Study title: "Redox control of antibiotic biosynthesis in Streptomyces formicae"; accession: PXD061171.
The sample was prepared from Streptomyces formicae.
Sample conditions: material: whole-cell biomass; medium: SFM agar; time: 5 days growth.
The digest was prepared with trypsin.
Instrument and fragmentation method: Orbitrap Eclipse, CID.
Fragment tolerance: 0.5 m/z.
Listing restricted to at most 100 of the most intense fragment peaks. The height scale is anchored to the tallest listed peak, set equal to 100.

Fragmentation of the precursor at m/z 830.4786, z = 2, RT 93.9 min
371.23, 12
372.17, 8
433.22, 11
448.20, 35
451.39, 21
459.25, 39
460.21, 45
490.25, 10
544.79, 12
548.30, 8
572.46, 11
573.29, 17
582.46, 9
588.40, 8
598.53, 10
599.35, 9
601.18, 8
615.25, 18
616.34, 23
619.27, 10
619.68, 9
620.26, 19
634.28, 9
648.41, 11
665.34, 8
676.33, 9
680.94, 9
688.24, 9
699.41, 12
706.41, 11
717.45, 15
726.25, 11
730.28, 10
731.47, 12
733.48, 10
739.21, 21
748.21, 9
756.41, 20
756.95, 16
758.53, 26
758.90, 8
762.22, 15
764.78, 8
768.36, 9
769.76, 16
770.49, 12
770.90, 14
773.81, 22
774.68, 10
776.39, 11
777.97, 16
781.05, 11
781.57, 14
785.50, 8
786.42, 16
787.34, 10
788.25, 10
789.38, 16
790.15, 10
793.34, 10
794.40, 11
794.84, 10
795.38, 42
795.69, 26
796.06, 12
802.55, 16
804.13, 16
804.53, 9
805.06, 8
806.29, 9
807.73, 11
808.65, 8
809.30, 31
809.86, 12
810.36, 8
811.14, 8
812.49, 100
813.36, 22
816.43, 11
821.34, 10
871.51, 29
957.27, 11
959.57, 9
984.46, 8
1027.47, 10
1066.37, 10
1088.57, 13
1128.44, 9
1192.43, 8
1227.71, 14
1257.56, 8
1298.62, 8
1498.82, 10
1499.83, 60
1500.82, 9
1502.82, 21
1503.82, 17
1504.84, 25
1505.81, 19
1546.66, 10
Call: (tmtpro)-GAGWIGLEIAAAAR
Estimated probability: 85%
Competing matches: none
PTMs: a TMTpro tag on the N-terminus
Theoretical neutral mass: 1658.9429 Da
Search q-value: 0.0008
Source protein: Ferredoxin reductase (KY5_2526c, A0A291Q7Y9)
Precursor neutral mass: 1658.943 Da
Cleavage: one end was not made by the enzyme
Order not shown by the fragments: G6-L7, A10-R14
Peak annotations: 459.25: y5, 572.46: y6 +I, 871.51: y9 +GLE, 984.46: y10 +I, 1227.71: y12 +GW, 1298.62: y13 +A, 433.22: b2 +(tmtpro)-GA, 490.25: b3 +G, 676.33: b4 +W, 789.38: b5 +I, 959.57: b7 +GL, 1088.57: b8 +E, 371.23: y4-17, 648.41: a4, 821.34: precursor-18(2+)